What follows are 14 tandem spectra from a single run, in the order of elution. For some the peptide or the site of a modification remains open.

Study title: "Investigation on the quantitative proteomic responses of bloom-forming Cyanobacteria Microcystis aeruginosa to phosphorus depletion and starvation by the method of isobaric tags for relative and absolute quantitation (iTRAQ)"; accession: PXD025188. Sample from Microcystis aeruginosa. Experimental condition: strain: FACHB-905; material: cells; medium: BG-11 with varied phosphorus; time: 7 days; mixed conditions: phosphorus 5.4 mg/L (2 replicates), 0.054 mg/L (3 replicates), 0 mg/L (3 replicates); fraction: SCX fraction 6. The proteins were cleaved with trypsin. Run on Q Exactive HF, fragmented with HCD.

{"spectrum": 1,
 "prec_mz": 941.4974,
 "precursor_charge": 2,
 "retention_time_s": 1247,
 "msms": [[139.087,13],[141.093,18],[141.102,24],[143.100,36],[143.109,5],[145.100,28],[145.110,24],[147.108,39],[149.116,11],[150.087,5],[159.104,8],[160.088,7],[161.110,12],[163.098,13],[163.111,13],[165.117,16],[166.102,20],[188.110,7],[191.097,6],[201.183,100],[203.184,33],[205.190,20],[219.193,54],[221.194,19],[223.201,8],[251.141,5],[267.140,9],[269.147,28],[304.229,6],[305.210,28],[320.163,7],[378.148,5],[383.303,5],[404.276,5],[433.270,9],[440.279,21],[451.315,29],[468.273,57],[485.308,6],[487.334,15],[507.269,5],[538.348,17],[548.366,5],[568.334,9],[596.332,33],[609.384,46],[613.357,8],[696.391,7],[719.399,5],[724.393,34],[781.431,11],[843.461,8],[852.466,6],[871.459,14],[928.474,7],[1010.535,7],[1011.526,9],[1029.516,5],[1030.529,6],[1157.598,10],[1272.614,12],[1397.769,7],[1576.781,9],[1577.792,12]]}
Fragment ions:
m/z 305.21: cleaved tag
m/z 440.28: a(1)
m/z 451.32: y(1)
m/z 468.27: b(1)
m/z 538.35: y(2)
m/z 568.33: a(2)
m/z 596.33: b(2)
m/z 609.38: y(3)
m/z 696.39: a(3)
m/z 724.39: b(3)
m/z 781.43: y(5)
m/z 843.46: a(4)
m/z 852.47: y(6)
m/z 871.46: b(4)
m/z 928.47: b(5)
m/z 1010.54: y(8)
m/z 1011.53: b(6)-H2O
m/z 1029.52: b(6)
m/z 1157.60: b(8)
m/z 1272.61: b(9)
Leading candidate: (itraq8)-YQQFGTAGN(deam)ASK(itraq8) picked at isotope +1, 0.90
Mods: an iTRAQ 8-plex tag on the N-terminus, deamidation on N9 and an iTRAQ 8-plex tag on K12 | Backbone bonds with an ion: 11 of 11 | Protein match: Fructose-1,6-bisphosphate aldolase (fbaA, B0JLP5) | Order not shown by the fragments: none

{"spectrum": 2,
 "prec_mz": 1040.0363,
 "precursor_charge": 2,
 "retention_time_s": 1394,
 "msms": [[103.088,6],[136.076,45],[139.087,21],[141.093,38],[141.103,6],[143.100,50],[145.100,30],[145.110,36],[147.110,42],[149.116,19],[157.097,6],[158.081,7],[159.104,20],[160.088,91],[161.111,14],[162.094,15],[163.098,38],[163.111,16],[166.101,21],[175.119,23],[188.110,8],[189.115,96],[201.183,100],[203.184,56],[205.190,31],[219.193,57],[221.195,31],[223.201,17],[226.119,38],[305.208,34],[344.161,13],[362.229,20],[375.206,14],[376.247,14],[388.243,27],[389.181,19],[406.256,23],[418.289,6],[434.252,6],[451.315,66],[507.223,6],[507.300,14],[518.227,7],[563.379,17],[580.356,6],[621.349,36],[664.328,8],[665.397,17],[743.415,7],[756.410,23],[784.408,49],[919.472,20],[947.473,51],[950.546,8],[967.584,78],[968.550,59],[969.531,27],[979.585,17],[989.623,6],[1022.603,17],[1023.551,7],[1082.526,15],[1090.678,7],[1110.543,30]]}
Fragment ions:
m/z 136.08: Imm-Y
m/z 305.21: cleaved tag
m/z 389.18: YPQ internal
m/z 406.26: b(1)
m/z 451.32: y(1)
m/z 507.30: b(2)
m/z 580.36: y(2)
m/z 621.35: b(3)
m/z 743.42: y(3)
m/z 756.41: a(4)
m/z 784.41: b(4)
m/z 919.47: a(5)
m/z 947.47: b(5)
m/z 968.55: y(5)
m/z 1110.54: b(6)
Leading candidate: (itraq8)-TTNYYYPQYEK(itraq8) picked at isotope +1, 0.98
Mods: an iTRAQ 8-plex tag on the N-terminus and an iTRAQ 8-plex tag on K11 | Backbone bonds with an ion: 9 of 10 | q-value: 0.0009 | Protein match: dTDP-4-dehydrorhamnose 3,5-epimerase (rfbC, B0JFP5) | Order not shown by the fragments: P7-Q8

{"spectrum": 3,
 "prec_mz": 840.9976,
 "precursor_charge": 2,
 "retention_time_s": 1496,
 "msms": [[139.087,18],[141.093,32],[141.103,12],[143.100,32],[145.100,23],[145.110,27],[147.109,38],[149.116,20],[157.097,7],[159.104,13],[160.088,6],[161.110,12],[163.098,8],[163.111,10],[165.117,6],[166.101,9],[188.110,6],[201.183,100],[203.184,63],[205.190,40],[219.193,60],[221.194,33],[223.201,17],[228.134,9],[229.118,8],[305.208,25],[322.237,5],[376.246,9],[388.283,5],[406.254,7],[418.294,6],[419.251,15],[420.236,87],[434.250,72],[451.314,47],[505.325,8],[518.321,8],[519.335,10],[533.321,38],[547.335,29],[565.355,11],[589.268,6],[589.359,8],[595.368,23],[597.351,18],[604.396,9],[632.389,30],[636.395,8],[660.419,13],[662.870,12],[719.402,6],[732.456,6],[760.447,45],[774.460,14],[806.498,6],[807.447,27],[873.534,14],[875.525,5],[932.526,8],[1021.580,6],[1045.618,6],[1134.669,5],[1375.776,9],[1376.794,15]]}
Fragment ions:
m/z 305.21: cleaved tag
m/z 406.25: a(1)
m/z 434.25: b(1)
m/z 451.31: y(1)
m/z 519.34: a(2)
m/z 547.34: b(2)
m/z 565.36: y(2)
m/z 636.40: y(3)
m/z 660.42: b(3)
m/z 732.46: y(4)-NH3
m/z 774.46: b(4)
m/z 806.50: y(5)
m/z 932.53: b(6)
m/z 1021.58: y(7)
m/z 1045.62: b(7)
m/z 1134.67: y(8)
Leading candidate: (itraq8)-EILNTGLANK(itraq8), 0.90
Mods: an iTRAQ 8-plex tag on the N-terminus and an iTRAQ 8-plex tag on K10 | Backbone bonds with an ion: 9 of 9 | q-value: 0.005 | Protein match: Photosystem II extrinsic protein O (psbO, B0JTE4) | Order not shown by the fragments: none

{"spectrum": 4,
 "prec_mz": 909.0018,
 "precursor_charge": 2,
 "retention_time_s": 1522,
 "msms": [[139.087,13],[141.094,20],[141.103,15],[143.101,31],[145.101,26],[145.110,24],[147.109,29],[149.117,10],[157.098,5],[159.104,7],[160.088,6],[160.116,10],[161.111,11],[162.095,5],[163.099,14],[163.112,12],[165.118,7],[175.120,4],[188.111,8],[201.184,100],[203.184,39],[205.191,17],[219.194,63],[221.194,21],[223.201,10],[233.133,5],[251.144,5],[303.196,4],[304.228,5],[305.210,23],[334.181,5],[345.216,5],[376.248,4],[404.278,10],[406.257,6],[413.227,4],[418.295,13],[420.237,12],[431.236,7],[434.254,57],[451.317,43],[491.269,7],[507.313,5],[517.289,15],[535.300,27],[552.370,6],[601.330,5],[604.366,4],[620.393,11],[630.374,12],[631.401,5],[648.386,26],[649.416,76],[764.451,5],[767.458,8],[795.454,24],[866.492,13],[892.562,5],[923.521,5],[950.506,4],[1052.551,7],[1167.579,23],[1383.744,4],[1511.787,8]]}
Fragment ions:
m/z 305.21: cleaved tag
m/z 406.26: a(1)
m/z 434.25: b(1)
m/z 451.32: y(1)
m/z 517.29: b(2)-H2O
m/z 535.30: b(2)
m/z 552.37: y(2)
m/z 620.39: a(3)
m/z 630.37: b(3)-H2O
m/z 631.40: y(3)-H2O
m/z 648.39: b(3)
m/z 649.42: y(3)
m/z 764.45: y(4)
m/z 767.46: a(4)
m/z 795.45: b(4)
m/z 866.49: b(5)
m/z 950.51: y(6)
m/z 1052.55: b(7)
m/z 1167.58: b(8)
Leading candidate: (itraq8)-ETLFAGEDPTK(itraq8) picked at isotope +1, 0.99
Mods: an iTRAQ 8-plex tag on the N-terminus and an iTRAQ 8-plex tag on K11 | Backbone bonds with an ion: 9 of 10 | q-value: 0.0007 | Protein match: arsenite-transporting ATPase (MAE_37190, B0JNW1) | Order not shown by the fragments: G6-E7

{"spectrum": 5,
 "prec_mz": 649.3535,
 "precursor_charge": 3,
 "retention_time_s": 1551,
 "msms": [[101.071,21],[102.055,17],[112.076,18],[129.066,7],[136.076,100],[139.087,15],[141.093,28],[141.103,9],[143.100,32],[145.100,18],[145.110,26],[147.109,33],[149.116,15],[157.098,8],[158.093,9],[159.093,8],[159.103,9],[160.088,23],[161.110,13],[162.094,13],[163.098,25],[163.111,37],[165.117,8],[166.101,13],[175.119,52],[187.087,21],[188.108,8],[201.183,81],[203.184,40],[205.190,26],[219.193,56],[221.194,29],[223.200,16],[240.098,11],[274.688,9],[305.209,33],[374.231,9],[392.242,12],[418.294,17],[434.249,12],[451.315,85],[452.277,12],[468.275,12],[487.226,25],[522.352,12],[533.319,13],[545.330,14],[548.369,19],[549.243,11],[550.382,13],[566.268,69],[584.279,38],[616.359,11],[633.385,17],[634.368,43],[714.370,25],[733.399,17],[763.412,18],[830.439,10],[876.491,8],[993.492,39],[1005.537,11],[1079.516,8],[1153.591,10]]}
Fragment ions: none made
Leading candidate: unidentified

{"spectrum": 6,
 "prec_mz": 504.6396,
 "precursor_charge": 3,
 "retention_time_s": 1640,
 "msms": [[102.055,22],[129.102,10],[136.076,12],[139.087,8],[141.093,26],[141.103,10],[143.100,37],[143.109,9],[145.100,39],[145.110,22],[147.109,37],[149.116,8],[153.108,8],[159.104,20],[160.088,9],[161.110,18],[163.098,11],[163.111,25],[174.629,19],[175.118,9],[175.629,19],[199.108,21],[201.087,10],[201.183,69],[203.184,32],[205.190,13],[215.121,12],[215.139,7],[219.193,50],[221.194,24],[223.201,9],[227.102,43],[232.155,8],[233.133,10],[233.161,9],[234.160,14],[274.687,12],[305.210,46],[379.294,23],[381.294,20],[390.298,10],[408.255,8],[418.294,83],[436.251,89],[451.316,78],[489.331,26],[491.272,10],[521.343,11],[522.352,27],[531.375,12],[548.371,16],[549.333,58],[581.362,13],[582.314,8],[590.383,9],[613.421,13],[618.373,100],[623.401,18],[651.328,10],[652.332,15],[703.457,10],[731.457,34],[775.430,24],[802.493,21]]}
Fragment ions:
m/z 102.06: Imm-E
m/z 305.21: cleaved tag
m/z 408.26: a(1)
m/z 436.25: b(1)
m/z 451.32: y(1)
m/z 521.34: a(2)
m/z 522.35: y(2)
m/z 549.33: b(2)
m/z 623.40: y(3)
m/z 775.43: b(4)
Leading candidate: (itraq8)-MIPEITAK(itraq8) picked at isotope +1, 0.99
Mods: an iTRAQ 8-plex tag on the N-terminus and an iTRAQ 8-plex tag on K8 | Backbone bonds with an ion: 6 of 7 | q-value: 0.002 | Protein match: Cyanate hydratase (cynS, B0JRV9) | Order not shown by the fragments: P3-E4

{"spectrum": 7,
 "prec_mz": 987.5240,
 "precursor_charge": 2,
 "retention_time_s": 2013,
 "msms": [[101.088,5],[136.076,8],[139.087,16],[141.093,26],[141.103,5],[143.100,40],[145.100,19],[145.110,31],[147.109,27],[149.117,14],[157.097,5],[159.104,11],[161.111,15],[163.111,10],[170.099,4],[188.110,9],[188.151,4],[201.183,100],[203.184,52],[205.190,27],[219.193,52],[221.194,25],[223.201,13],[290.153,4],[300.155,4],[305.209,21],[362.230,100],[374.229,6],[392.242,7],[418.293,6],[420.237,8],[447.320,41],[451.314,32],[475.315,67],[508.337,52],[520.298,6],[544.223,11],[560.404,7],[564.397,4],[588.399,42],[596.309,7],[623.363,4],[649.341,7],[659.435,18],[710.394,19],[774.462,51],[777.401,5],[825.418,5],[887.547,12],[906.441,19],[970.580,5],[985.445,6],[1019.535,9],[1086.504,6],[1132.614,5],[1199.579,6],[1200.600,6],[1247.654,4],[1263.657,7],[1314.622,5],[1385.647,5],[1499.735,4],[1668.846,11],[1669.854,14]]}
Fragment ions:
m/z 300.16: LAD internal
m/z 305.21: cleaved tag
m/z 362.23: b(1)
m/z 447.32: a(2)
m/z 451.31: y(1)
m/z 475.32: b(2)
m/z 508.34: y(2)
m/z 560.40: a(3)
m/z 588.40: b(3)
m/z 623.36: y(3)
m/z 659.44: b(4)
m/z 710.39: y(4)
m/z 774.46: b(5)
m/z 825.42: y(5)
m/z 887.55: b(6)
m/z 970.58: b(7)-H2O
m/z 985.45: y(6)
m/z 1086.50: y(7)
m/z 1199.58: y(8)
m/z 1263.66: b(9)
m/z 1314.62: y(9)
m/z 1385.65: y(10)
Leading candidate: (itraq8)-GILADLTC(cam)DSDGK(itraq8) picked at isotope +1, 0.99
Mods: an iTRAQ 8-plex tag on the N-terminus, carbamidomethylation on C8 and an iTRAQ 8-plex tag on K13 | Backbone bonds with an ion: 12 of 12 | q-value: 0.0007 | Protein match: Biosynthetic arginine decarboxylase (speA, B0JUQ5) | Order not shown by the fragments: none

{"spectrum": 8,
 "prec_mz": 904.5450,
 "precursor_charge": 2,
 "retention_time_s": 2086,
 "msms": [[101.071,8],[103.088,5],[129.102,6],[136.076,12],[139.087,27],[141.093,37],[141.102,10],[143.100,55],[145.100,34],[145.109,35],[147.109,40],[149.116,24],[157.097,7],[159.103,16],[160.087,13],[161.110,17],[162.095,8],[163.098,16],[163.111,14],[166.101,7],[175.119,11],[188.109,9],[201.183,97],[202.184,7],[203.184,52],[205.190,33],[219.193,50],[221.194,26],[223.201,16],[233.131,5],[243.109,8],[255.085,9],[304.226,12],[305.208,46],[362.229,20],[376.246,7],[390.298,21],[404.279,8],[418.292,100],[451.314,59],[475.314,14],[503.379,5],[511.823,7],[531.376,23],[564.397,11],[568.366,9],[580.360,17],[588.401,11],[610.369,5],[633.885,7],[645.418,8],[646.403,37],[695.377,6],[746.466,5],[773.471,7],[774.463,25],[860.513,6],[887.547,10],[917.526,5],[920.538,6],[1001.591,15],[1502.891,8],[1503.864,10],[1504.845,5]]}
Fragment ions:
m/z 101.07: Imm-Q
m/z 305.21: cleaved tag
m/z 390.30: a(1)
m/z 418.29: b(1)
m/z 451.31: y(1)
m/z 503.38: a(2)
m/z 531.38: b(2)
m/z 564.40: y(2)
m/z 646.40: b(3)
m/z 746.47: a(4)
m/z 774.46: b(4)
m/z 887.55: b(5)
m/z 920.54: y(5)
m/z 1001.59: b(6)
Leading candidate: (itraq8)-ILDQINQNLK(itraq8) picked at isotope +1, 0.99
Mods: an iTRAQ 8-plex tag on the N-terminus and an iTRAQ 8-plex tag on K10 | Backbone bonds with an ion: 8 of 9 | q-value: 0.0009 | Protein match: Uncharacterized protein (MAE_55820, B0JGY8) | Order not shown by the fragments: Q7-N8

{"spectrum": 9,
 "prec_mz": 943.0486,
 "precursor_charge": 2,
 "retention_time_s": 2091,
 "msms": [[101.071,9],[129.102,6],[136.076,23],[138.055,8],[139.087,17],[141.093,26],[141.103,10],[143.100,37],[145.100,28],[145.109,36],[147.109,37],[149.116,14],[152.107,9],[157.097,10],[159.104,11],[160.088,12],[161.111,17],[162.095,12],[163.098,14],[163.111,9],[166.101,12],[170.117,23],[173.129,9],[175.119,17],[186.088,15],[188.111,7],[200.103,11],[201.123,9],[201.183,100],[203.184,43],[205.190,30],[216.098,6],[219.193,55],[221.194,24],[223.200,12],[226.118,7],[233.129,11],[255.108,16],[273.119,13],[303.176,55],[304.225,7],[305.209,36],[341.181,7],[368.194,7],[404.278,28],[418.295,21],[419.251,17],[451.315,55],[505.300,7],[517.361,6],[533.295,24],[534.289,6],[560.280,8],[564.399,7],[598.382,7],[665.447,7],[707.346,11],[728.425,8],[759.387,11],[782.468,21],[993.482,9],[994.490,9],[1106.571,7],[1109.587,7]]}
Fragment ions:
m/z 136.08: Imm-Y
m/z 305.21: cleaved tag
m/z 419.25: b(1)
m/z 451.32: y(1)
m/z 505.30: a(2)
m/z 533.30: b(2)
m/z 564.40: y(2)
m/z 665.45: y(3)
m/z 759.39: b(4)
m/z 993.48: b(6)
m/z 994.49: b(6) isotope
m/z 1106.57: b(7)
Leading candidate: (itraq8)-NNPEYALLTLK(itraq8) picked at isotope +1, 0.90
Mods: an iTRAQ 8-plex tag on the N-terminus and an iTRAQ 8-plex tag on K11 | Backbone bonds with an ion: 8 of 10 | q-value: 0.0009 | Protein match: Citramalate synthase (MAE_00040, B0JFN2) | Order not shown by the fragments: P3-E4, Y5-A6

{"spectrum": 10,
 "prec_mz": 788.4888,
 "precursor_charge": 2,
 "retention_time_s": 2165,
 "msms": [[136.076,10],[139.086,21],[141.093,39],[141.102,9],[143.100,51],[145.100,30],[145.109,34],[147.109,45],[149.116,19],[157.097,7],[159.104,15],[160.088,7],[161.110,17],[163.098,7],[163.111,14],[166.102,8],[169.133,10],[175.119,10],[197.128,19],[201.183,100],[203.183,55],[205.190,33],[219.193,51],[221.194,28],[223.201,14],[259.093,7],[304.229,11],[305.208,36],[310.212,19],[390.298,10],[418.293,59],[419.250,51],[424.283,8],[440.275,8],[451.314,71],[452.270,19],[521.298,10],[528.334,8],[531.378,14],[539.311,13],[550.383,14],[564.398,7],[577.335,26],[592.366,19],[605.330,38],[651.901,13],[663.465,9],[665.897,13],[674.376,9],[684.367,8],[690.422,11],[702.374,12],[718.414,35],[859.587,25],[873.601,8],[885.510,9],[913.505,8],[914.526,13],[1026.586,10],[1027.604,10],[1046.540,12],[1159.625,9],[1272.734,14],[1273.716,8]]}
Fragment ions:
m/z 136.08: Imm-Y
m/z 305.21: cleaved tag
m/z 424.28: a(1)
m/z 451.31: y(1)
m/z 521.30: b(2)-H2O
m/z 539.31: b(2)
m/z 564.40: y(2)
m/z 674.38: a(3)
m/z 684.37: b(3)-H2O
m/z 702.37: b(3)
m/z 873.60: y(5)
Leading candidate: (itraq8)-FSYPVLLK(itraq8) picked at isotope +1, 0.50

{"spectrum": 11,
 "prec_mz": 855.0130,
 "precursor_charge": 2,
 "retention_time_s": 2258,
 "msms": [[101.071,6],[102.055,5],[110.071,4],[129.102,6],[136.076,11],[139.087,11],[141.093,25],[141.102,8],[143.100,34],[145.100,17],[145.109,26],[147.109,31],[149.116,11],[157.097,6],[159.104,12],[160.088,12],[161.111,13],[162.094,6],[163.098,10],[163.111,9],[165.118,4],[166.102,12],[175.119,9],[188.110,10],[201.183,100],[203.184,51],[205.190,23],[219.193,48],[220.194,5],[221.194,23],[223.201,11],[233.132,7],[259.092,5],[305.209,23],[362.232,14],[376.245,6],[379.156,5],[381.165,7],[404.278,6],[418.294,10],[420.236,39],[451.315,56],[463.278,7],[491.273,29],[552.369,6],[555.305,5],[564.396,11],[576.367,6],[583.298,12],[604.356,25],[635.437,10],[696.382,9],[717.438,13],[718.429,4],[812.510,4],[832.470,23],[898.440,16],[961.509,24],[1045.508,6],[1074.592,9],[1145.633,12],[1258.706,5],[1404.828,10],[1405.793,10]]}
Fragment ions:
m/z 102.06: Imm-E
m/z 305.21: cleaved tag
m/z 362.23: b(1)
m/z 451.32: y(1)
m/z 463.28: a(2)
m/z 491.27: b(2)
m/z 564.40: y(2)
m/z 576.37: a(3)
m/z 604.36: b(3)
m/z 635.44: y(3)
m/z 717.44: b(4)
m/z 832.47: b(5)
m/z 961.51: b(6)
m/z 1074.59: b(7)
m/z 1145.63: b(8)
m/z 1258.71: b(9)
Leading candidate: (itraq8)-GELIDQ(deam)IALK(itraq8), 0.99
Mods: an iTRAQ 8-plex tag on the N-terminus, deamidation on Q6 and an iTRAQ 8-plex tag on K10 | Backbone bonds with an ion: 9 of 9 | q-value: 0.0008 | Protein match: DNA binding protein HU (MAE_41130, B0JR66) | Order not shown by the fragments: none

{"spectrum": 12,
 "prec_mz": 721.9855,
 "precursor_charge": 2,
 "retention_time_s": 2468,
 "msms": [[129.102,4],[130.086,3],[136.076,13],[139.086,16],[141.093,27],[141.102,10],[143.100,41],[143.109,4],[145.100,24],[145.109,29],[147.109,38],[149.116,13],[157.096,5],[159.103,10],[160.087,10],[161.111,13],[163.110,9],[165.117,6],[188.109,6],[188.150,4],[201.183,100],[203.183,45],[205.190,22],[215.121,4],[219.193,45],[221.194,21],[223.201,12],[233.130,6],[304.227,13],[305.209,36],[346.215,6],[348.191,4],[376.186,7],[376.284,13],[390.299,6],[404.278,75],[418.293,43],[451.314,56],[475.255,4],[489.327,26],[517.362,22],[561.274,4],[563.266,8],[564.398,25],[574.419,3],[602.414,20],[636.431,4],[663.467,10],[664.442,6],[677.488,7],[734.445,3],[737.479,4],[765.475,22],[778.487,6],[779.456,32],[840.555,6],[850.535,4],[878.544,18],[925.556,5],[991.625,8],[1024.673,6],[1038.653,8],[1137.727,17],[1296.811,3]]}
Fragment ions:
m/z 136.08: Imm-Y
m/z 305.21: cleaved tag
m/z 348.19: ALY internal
m/z 390.30: a(1)
m/z 418.29: b(1)
m/z 451.31: y(1)
m/z 489.33: b(2)
m/z 564.40: y(2)
m/z 574.42: a(3)
m/z 602.41: b(3)
m/z 677.49: y(3)
m/z 737.48: a(4)
m/z 765.48: b(4)
m/z 1024.67: y(6)
Leading candidate: (itraq8)-LALYILK(itraq8) picked at isotope +1, 0.99
Mods: an iTRAQ 8-plex tag on the N-terminus and an iTRAQ 8-plex tag on K7 | Backbone bonds with an ion: 6 of 6 | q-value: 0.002 | Protein match: Recombination protein RecR (recR, B0JUQ3) | Order not shown by the fragments: none

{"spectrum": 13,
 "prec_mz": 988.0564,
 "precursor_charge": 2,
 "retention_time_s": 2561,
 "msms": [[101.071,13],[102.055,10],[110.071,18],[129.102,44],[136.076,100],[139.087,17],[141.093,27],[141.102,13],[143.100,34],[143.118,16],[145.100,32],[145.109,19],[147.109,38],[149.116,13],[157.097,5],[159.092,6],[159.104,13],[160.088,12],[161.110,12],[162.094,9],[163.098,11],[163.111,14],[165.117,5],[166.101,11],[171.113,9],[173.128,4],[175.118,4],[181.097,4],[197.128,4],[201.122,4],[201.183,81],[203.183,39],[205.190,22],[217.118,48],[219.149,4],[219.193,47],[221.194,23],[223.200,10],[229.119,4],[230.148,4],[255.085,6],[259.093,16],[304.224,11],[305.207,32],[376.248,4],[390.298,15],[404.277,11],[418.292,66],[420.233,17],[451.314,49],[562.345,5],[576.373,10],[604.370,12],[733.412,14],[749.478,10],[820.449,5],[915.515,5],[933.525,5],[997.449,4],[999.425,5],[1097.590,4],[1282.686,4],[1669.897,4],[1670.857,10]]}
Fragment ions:
m/z 101.07: Imm-Q
m/z 102.06: Imm-E
m/z 136.08: Imm-Y
m/z 159.09: Imm-W
m/z 305.21: cleaved tag
m/z 390.30: a(1)
m/z 418.29: b(1)
m/z 451.31: y(1)
m/z 562.35: y(2)-NH3
m/z 576.37: a(2)
m/z 604.37: b(2)
m/z 733.41: b(3)
m/z 749.48: y(4)
m/z 820.45: b(4)
m/z 915.52: b(5)-H2O
m/z 933.53: b(5)
Leading candidate: (itraq8)-LWESLYEGIQK(itraq8) picked at isotope +1, 0.99
Mods: an iTRAQ 8-plex tag on the N-terminus and an iTRAQ 8-plex tag on K11 | Backbone bonds with an ion: 7 of 10 | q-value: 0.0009 | Protein match: Long-chain-fatty-acid CoA ligase (MAE_58850, B0JIZ9) | Order not shown by the fragments: Y6-E7, G8-Q10

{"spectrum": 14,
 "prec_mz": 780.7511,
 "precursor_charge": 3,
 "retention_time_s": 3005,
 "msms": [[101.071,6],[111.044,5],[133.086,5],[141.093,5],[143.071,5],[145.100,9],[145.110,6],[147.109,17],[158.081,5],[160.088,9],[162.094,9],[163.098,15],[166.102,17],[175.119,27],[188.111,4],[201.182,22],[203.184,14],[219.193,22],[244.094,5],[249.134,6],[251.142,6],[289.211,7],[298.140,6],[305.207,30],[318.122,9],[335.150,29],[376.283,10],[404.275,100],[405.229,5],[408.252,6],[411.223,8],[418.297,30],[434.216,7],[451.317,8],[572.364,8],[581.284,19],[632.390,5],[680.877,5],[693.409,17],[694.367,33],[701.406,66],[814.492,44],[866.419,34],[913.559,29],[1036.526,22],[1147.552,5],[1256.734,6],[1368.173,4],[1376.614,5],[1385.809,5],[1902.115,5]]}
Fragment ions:
m/z 101.07: Imm-Q
m/z 175.12: y(1)
m/z 298.14: PAE internal
m/z 318.12: y(2)-NH3
m/z 335.15: y(2)
m/z 376.28: a(1)
m/z 404.28: b(1)
m/z 411.22: PAEI internal
m/z 434.22: y(3)
m/z 572.36: b(3)
m/z 581.28: y(4)
m/z 694.37: y(5)
m/z 701.41: b(4)
m/z 814.49: b(5)
m/z 866.42: y(7)
m/z 913.56: b(6)
m/z 1036.53: y(9)
m/z 1147.55: y(10)-NH3
Leading candidate: (itraq8)-VPAEIVFDQGLGDLFVC(cam)R picked at isotope +1, 0.99
Mods: an iTRAQ 8-plex tag on the N-terminus and carbamidomethylation on C17 | Backbone bonds with an ion: 12 of 17 | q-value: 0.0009 | Protein match: carbonic anhydrase (ecaB, B0JV01) | Order not shown by the fragments: P2-A3, F7-Q9, G10-L11, G12-D13